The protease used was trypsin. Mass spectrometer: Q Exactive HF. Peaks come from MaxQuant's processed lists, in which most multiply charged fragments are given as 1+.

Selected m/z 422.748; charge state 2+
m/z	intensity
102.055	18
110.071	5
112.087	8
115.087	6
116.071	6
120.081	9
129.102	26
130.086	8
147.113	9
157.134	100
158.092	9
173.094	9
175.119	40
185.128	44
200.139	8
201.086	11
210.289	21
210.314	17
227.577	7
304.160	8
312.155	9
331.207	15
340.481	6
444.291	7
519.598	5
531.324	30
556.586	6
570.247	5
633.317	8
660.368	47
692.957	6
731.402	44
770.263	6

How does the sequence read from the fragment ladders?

Precursor neutral mass is 843.481 Da (m/z 422.748, charge state 2+).

y series, reading in from the C-terminus, initial value water plus a proton (19.018):
y1 175.119: +156.101 = R
y(n) 331.207: +156.088 = maybe R, or G + V; order not shown
y(n) 444.291: +113.084 = L/I
y(n) 531.324: +87.033 = S
y(n) 660.368: +129.044 = E
y(n) 731.402: +71.034 = A
Last y ion to whole peptide (MH+): 113.09 = L/I

The steps fix LAESL<156.088>R, where a mass stands for residues that they leave open. Read L as L or I.

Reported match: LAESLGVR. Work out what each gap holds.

156.088 = GV (calculated 156.090)
Peptide mass: 843.481 Da (calculated).

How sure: 0.99
Marked peaks:
| m/z | ion |
|---|---|
| 102.06 | immonium E |
| 112.09 | immonium R-NH3 |
| 157.13 | a_2 |
| 158.09 | y_1-NH3 |
| 173.09 | AE-CO internal |
| 175.12 | y_1 |
| 185.13 | b_2 |
| 201.09 | AE internal |
| 331.21 | y_3 |
| 444.29 | y_4 |
| 531.32 | y_5 |
| 660.37 | y_6 |
| 731.40 | y_7 |